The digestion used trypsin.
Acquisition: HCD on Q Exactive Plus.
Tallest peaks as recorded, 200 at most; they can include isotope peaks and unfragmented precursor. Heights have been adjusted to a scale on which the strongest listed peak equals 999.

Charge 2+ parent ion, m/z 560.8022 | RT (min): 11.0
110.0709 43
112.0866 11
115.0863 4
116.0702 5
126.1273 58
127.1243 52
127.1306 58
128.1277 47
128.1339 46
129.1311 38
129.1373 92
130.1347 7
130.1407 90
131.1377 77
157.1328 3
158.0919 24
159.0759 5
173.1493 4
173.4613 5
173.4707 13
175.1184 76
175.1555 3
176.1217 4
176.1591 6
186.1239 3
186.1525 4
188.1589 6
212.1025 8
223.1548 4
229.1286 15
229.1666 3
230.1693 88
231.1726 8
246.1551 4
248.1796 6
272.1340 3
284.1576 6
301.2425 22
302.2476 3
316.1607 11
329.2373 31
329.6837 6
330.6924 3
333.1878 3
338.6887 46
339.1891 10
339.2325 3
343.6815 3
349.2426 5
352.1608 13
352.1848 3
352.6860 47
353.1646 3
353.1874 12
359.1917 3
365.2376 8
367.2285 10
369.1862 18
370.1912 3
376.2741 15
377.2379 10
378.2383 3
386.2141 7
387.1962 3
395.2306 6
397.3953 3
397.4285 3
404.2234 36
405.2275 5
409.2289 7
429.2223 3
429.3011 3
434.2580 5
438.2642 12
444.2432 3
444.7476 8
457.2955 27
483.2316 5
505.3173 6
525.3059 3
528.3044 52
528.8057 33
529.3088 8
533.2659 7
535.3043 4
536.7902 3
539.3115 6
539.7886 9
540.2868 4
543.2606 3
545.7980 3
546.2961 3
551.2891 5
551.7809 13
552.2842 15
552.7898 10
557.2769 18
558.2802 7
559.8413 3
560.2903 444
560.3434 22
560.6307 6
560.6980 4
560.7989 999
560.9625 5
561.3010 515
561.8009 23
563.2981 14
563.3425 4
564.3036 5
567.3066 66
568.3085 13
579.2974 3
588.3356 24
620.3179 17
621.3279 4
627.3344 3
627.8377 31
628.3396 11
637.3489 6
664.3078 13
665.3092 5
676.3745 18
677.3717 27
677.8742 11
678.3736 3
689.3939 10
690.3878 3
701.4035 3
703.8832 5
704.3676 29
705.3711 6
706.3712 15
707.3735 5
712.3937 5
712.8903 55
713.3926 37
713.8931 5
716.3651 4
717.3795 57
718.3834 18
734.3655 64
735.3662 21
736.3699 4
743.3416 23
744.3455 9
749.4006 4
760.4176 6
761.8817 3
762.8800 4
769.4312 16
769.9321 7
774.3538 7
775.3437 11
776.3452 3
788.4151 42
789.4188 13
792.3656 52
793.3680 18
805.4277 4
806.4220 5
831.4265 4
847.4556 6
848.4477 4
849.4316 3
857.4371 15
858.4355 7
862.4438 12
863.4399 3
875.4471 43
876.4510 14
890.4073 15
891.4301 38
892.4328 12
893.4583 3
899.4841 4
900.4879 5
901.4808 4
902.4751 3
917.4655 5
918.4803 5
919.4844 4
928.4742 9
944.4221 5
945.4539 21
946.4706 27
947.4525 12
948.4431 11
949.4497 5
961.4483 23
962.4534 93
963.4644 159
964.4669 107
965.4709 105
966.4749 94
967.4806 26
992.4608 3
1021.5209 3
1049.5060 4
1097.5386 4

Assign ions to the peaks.
560.7989 is precursor 2+, 561.3010 is precursor 2+ M+1, 129.1373 is tag reporter, 130.1407 is tag reporter, 230.1693 is whole tag, 131.1377 is tag reporter, 175.1184 is y1, 126.1273 is tag reporter, 127.1306 is tag reporter, 717.3795 is b4, 792.3656 is y7, 127.1243 is tag reporter, 128.1277 is tag reporter, 128.1339 is tag reporter, 875.4471 is b6, 788.4151 is b5, 129.1311 is tag reporter, 404.2234 is y4, 329.2373 is b1, 457.2955 is b2, 588.3356 is b3, 158.0919 is y1-NH3, 561.8009 is precursor 2+ M+2, 301.2425 is a1, 718.3834 is b4 M+1, 793.3680 is y7 M+1, 229.1286 is y2-NH3, 857.4371 is b6-H2O, 552.2842 is precursor-NH3 2+, 876.4510 is b6 M+1, 789.4188 is b5 M+1, 664.3078 is y6, 775.3437 is y7-NH3, 316.1607 is y3-NH3, 112.0866 is immonium R-NH3, 552.7898 is precursor-NH3 2+ M+1, 928.4742 is b7-H2O, 231.1726 is whole tag M+1, 386.2141 is y4-H2O, 858.4355 is b6-H2O M+1, 774.3538 is y7-H2O, 533.2659 is y5, 130.1347 is tag reporter, 847.4556 is a6, 760.4176 is a5, 405.2275 is y4 M+1, 665.3092 is y6 M+1, 176.1217 is y1 M+1, 246.1551 is y2, 387.1962 is y4-NH3, 302.2476 is a1 M+1, 429.3011 is a2, 333.1878 is y3, 776.3452 is y7-NH3 M+1

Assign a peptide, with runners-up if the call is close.
* [TMT6plex]-VQMEASAR (prob. 0.99)

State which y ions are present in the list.
y1, y2, y3, y4, y5, y6 and y7.

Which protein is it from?
phosphoserine phosphatase (CTHT_0012220, G0S137, Chaetomium thermophilum), residues 456 to 463.

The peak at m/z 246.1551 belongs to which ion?
m/z 246.1551: y2, the last 2 residues (AR), charge 1+.